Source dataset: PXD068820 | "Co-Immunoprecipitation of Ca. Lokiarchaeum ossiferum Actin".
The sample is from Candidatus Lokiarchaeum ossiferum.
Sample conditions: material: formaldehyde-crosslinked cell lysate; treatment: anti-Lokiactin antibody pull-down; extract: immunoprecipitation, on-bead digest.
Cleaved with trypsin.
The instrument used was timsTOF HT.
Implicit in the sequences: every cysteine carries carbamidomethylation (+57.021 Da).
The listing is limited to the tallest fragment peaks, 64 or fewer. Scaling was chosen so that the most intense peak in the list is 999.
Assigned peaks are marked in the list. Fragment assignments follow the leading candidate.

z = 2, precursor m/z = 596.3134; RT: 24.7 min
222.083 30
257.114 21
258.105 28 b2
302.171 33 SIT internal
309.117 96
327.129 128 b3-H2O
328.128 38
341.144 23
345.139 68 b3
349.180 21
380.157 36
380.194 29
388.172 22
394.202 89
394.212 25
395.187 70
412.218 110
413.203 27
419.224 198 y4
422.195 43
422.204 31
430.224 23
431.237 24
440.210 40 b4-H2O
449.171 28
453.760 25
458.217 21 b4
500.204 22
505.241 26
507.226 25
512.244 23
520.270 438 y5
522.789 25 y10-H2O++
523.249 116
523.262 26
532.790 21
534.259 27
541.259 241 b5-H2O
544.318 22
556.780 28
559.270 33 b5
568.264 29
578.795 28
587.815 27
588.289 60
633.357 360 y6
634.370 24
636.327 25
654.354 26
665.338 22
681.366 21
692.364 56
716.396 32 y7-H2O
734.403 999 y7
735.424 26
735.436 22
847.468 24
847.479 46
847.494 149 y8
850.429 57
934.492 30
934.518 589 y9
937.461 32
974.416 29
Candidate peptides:
* EQSITITGQSK (99%)
Modified residues: none | Monoisotopic mass: 1190.6143 Da | Precursor mass error: -1.7 ppm | Backbone bonds with an ion: 6 of 10 | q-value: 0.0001 | Source protein: Chaperone protein DnaK (dnaK, A0ABY6HR90) | Location: 482-492 | Order not fixed by the main ion series: E1-Q2, G8-K11